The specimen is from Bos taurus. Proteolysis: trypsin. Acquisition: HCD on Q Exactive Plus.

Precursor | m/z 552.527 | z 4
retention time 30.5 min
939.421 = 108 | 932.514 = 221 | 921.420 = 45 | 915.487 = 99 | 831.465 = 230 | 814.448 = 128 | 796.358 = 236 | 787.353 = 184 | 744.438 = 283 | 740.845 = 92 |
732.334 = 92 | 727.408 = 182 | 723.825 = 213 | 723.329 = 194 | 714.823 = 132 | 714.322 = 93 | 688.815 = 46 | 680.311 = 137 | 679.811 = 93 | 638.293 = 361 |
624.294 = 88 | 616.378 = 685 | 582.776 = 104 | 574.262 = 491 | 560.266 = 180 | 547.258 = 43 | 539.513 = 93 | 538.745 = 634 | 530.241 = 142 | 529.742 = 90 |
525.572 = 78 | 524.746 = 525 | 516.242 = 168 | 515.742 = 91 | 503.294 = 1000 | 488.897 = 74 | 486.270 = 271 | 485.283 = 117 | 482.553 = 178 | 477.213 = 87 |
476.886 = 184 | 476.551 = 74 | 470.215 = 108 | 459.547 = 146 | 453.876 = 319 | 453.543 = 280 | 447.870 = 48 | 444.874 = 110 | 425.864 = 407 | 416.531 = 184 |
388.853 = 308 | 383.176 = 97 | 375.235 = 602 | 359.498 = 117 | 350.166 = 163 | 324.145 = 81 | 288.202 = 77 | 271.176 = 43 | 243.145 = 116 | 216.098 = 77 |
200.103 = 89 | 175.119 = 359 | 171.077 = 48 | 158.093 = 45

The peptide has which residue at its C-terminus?
Residue: arginine (R).

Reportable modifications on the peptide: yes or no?
Negative.

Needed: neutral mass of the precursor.
Evaluating 4 × (m/z − 1.00728) gives 2206.079 Da.

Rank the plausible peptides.
HWREWGSHAQTSQIQSIR (prob. 99%)

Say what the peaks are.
{"y1-NH3": 158.09, "y1": 175.12, "int(AQ)": 200.10, "int(SQ)": 216.10, "y4-H2O²⁺": 243.15, "y2-NH3": 271.18, "y2": 288.20, "b2": 324.15, "b8³⁺": 359.50, "y3": 375.24, "b9³⁺": 383.18, "b10³⁺": 425.86, "b11³⁺": 459.55, "b7²⁺": 470.22, "y4-H2O": 485.28, "y4-NH3": 486.27, "y4": 503.29, "b8-H2O²⁺": 529.74, "b8²⁺": 538.75, "b9²⁺": 574.26, "y5": 616.38, "b10²⁺": 638.29, "b11-H2O²⁺": 679.81, "b11-H2O²⁺+i": 680.31, "b11²⁺": 688.82, "b12-H2O²⁺": 723.33, "b12-NH3²⁺": 723.83, "y6-NH3": 727.41, "b12²⁺": 732.33, "y6": 744.44, "b13-H2O²⁺": 787.35, "b13²⁺": 796.36, "y7-NH3": 814.45, "y7": 831.47, "y8-NH3": 915.49, "b7-H2O": 921.42, "y8": 932.51, "b7": 939.42}

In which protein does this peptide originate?
Beta-crystallin A3 (CRYBA1, P11843), residues 194 to 211.

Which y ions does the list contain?
y1, y2, y3, y4, y5, y6, y7 and y8.

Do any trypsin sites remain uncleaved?
1 left uncut: after R3.